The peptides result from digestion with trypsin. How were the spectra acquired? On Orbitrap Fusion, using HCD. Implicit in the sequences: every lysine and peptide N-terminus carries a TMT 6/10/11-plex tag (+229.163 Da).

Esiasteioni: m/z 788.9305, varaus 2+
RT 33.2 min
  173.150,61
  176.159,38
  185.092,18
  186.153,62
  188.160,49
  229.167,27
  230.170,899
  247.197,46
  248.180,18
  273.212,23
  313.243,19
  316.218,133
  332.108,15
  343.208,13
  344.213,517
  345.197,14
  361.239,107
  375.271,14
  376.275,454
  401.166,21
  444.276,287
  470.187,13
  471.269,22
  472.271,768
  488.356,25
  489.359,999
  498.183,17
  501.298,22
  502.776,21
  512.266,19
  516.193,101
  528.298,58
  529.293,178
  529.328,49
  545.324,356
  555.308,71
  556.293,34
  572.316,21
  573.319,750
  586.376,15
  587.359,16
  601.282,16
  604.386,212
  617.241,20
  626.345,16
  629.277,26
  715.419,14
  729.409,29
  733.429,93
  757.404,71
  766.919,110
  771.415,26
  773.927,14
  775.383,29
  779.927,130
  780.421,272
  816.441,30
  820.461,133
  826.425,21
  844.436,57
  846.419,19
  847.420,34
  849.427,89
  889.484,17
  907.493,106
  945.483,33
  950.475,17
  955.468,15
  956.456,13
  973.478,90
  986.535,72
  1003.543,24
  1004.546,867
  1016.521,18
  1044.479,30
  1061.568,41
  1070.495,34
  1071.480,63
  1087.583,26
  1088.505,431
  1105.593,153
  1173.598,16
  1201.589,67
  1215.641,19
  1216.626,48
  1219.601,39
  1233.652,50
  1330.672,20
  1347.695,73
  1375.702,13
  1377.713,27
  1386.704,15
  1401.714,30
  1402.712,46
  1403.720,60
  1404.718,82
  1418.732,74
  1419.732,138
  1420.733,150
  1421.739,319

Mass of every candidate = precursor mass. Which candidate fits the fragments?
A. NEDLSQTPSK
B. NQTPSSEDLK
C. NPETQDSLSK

Choose B, NQTPSSEDLK.

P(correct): 0.99
Ion assignments: 185.092 int PS; 230.170 tag ion; 316.218 a1; 332.108 int SED; 344.213 b1; 376.275 y1; 401.166 int PSSE; 444.276 a2; 472.271 b2; 489.359 y2; 502.776 y7++; 516.193 int PSSED; 545.324 a3; 555.308 b3-H2O; 556.293 b3-NH3; 573.319 b3; 586.376 y3-H2O; 587.359 y3-NH3; 604.386 y3; 629.277 int PSSEDL; 715.419 y4-H2O; 729.409 a5; 733.429 y4; 757.404 b5; 779.927 precursor-H2O++; 780.421 precursor-NH3++; 816.441 a6; 820.461 y5; 826.425 b6-H2O; 844.436 b6; 889.484 y6-H2O; 907.493 y6; 945.483 a7; 955.468 b7-H2O; 956.456 b7-NH3; 973.478 b7; 986.535 y7-H2O; 1004.546 y7; 1070.495 b8-H2O; 1071.480 b8-NH3; 1087.583 y8-H2O; 1088.505 b8; 1105.593 y8; 1173.598 a9; 1201.589 b9; 1215.641 y9-H2O; 1216.626 y9-NH3; 1233.652 y9